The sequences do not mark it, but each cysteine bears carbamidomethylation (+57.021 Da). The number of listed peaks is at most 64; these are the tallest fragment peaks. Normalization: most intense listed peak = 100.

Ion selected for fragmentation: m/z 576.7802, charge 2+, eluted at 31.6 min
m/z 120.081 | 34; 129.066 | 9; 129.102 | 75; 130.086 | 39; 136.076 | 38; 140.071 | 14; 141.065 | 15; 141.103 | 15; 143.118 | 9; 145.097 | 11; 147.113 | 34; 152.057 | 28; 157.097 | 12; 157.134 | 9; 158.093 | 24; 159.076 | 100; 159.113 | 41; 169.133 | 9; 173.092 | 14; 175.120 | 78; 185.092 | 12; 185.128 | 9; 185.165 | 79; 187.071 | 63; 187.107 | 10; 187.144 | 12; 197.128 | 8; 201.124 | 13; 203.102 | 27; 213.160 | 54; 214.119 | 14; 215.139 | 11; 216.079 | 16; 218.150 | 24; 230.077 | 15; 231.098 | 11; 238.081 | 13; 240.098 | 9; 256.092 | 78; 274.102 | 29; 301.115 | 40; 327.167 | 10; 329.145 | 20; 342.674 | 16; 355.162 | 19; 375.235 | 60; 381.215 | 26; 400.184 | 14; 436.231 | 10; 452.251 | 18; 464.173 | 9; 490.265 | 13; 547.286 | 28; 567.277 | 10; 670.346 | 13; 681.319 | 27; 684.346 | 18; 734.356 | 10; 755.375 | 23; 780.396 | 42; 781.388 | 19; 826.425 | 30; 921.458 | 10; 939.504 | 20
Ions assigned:
* 129.102 = y1-H2O
* 130.086 = y1-NH3
* 136.076 = immonium Y
* 147.113 = y1
* 159.076 = a2
* 187.071 = b2
* 201.124 = y2-NH3
* 218.150 = y2
* 256.092 = b3-H2O
* 274.102 = b3
* 301.115 = int NDA
* 329.145 = int VND
* 355.162 = b4-H2O
* 381.215 = y3
* 400.184 = int VNDA
* 452.251 = y4
* 567.277 = y5
* 681.319 = y6
Possible identities:
1. DASVVNDAYAK (99%)
PTMs: none | Calculated monoisotopic mass: 1151.5459 Da | Bonds covered: 8 of 10 | Organism: Proteus mirabilis | Observed mass: 1151.546 Da

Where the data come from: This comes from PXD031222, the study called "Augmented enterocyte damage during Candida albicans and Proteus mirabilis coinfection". Species in the dataset: Candida albicans and Proteus mirabilis HI4320. Cleaved with trypsin. MS/MS acquired on Q Exactive HF.